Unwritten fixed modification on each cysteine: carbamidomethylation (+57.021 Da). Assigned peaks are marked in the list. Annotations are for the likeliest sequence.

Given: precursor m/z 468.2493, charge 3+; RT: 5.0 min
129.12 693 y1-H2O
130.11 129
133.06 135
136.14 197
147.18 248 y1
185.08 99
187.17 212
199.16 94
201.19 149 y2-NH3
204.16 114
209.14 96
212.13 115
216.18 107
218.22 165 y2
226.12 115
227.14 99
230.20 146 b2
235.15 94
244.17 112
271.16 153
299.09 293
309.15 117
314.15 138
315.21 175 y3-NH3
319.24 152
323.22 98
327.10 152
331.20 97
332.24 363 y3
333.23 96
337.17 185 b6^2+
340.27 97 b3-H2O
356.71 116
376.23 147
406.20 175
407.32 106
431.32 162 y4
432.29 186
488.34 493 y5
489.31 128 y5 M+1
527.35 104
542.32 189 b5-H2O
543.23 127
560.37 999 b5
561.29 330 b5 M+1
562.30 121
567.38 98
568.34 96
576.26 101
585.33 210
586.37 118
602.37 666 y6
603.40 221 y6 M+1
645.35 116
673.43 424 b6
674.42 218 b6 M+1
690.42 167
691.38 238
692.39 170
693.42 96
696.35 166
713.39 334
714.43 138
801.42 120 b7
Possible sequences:
- KTQSDIQNGVNAK	very high, 99%
Mods: none
Molecular formula: C57H99N19O22
Precursor mass error: +3.5 ppm
Bond coverage: 9 of 12
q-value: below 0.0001
Species: Nitrosopumilus maritimus
Neutral mass: 1401.726 Da
Stretches of unproven order: K1-T2, Q3-D5

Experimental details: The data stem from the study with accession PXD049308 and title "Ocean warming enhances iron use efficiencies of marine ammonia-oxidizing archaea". The specimen is from Nitrosopumilus maritimus SCM1. Recorded for this sample: strain: SCM1; material: whole cells; medium: trace metal clean medium with 1 mM ammonia. Cleaved with trypsin. Note that the instrument was Orbitrap Fusion. Fragments were measured at unit resolution, so match them within 0.5 m/z.